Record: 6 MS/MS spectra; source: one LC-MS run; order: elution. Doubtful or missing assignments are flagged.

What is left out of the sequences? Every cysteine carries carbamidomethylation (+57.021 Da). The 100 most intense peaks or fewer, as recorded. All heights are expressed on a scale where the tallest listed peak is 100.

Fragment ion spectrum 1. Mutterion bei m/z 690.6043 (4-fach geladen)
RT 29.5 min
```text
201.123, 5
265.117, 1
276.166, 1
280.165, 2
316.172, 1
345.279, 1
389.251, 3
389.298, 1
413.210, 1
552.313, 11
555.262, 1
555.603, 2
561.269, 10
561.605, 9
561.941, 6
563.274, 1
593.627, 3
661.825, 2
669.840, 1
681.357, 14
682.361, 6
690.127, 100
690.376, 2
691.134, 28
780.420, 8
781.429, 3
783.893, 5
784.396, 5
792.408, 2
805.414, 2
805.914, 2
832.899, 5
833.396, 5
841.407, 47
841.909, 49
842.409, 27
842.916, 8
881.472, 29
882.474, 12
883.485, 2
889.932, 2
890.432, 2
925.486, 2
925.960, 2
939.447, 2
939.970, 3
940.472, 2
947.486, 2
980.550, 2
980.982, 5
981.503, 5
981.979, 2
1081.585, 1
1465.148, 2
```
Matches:
#1 ARVECQSHRLTVEDPVTVEYITR selected as M+1 (0.99)
Theoretical neutral mass: 2757.3868 Da; Matched intensity: 63%; Bond coverage: 11 of 22
Fragment matches: b14 2+ 13C 841.909, b14 2+ 841.407, y7 881.472, b14 2+ 13C2 842.409, y5 681.357, y7 13C 882.474, y4 552.313, b14 3+ 561.269, b14 3+ 13C 561.605, b14 2+ 13C3 842.916, y6 780.420, y5 13C 682.361, b14 3+ 13C2 561.941, b14-NH3 2+ 13C 833.396, b13 2+ 783.893, b13 2+ 13C 784.396, b14-NH3 2+ 832.899, b17-H2O 2+ 980.982, internal TV 201.123, y3 389.251, y6 13C 781.429, b15 3+ 593.627, b15 2+ 889.932, b15 2+ 13C 890.432, y7 13C2 883.485, y8 980.550, b10 3+ 413.210, b11 2+ 669.840, y2 276.166

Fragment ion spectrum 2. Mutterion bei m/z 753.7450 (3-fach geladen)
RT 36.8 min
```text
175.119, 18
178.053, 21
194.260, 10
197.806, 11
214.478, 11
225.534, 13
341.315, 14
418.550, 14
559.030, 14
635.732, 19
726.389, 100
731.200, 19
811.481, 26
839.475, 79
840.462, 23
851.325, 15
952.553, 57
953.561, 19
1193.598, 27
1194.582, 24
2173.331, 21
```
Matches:
#1 RLENVNILIANTGMDTDKIK selected as M+1 (0.60)
Fragment matches: b6 726.389, b7 839.475, b8 952.553, y11 1193.598, a7 811.481, b8 13C 953.561

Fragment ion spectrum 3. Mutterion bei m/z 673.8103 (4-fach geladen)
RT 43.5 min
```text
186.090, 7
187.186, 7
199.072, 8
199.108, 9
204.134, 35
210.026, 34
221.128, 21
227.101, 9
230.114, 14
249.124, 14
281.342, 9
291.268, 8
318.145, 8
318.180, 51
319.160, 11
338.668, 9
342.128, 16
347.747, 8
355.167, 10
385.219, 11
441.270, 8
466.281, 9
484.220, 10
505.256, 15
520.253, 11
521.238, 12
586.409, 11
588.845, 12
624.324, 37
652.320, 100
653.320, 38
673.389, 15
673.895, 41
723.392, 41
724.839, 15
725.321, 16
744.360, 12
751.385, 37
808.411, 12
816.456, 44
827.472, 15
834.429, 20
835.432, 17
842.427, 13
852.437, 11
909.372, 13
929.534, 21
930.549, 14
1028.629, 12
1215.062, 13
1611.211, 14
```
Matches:
#1 SRGFGFVTFENPEDAKDAMAAMN[+0.9840]GK selected as M+1 (0.90)
Theoretical neutral mass: 2690.2105 Da; Matched intensity: 44%; Bond coverage: 9 of 24
Fragment matches: b6 652.320, a7 723.392, b6 13C 653.320, a6 624.324, b7 751.385, y2 204.134, b8-H2O 834.429, b8-H2O 13C 835.432, y14 2+ 725.321, internal PED 342.128, b5 505.256, y9 909.372, y5 521.238, b8 852.437, y3 319.160

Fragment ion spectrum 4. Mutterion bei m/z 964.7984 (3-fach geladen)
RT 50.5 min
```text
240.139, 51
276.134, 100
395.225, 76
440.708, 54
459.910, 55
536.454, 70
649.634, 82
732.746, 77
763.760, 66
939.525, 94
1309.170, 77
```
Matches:
#1 FQTEEEAFAWNN[+0.9840]EVKQGLSSSIFTK selected as M+1 (0.25)
#2 FQTEEEAFAWN[+0.9840]NEVKQGLSSSIFTK selected as M+1 (0.20)
#3 FQTEEEAFAWNNEVKQGLSSSIFTK selected as M+2 (0.10)
#4 FQTEEEAFAWNNEVKQ[+0.9840]GLSSSIFTK selected as M+1 (0.05)
A deamidated peptide is hard to tell from a heavier isotope of the unmodified one.
Fragment matches for the leading candidate: b2 276.134, y9 939.525, y3 395.225

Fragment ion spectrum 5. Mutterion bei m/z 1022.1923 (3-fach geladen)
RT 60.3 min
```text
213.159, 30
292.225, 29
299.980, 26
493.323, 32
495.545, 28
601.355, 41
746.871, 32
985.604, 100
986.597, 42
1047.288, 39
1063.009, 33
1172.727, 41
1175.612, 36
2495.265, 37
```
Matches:
#1 VLVDMSKTQDDEVGDGTTSVTVLAAELLR selected as M+2 (0.60)
Fragment matches: y9 985.604, y5 601.355, b2 213.159

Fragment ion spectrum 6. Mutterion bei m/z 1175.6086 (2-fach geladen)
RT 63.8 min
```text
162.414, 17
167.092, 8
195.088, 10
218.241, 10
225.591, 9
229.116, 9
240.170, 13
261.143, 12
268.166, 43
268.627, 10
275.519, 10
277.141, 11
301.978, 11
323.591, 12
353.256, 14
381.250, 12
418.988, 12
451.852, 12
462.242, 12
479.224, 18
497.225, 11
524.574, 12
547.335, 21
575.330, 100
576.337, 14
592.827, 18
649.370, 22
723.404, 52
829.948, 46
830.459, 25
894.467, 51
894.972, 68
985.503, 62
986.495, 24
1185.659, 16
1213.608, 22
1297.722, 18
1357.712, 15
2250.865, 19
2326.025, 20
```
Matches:
#1 GHPGIIPPNSTLIFDVELMGLE selected as M+1 (0.90)
Theoretical neutral mass: 2348.2086 Da; Matched intensity: 50%; Bond coverage: 8 of 21
Fragment matches: b6 575.330, b17 2+ 13C 894.972, b17 2+ 894.467, b16 2+ 829.948, internal PGI 268.166, b13 2+ 649.370, a6 547.335, b13 1297.722, b12 2+ 592.827, b6 13C 576.337, b5 462.242, y2 261.143, internal PGII 381.250, b2 195.088, a2 167.092

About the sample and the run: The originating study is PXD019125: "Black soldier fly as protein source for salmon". The origin of the sample is Salmo salar. Skin mucus soluble protein (20 µg in PBS, pH 8 with ammonium bicarbonate) digested with trypsin overnight; nanoLC (Ultimate 3000) coupled to Q Exactive LC-MS/MS; MaxQuant label-free (MaxLFQ) quantification against salmon proteome. Recorded for this sample: material: skin mucus; time: 7 weeks of feeding. Protease used: trypsin. Instrument used: Q Exactive. Fragmentation used: HCD.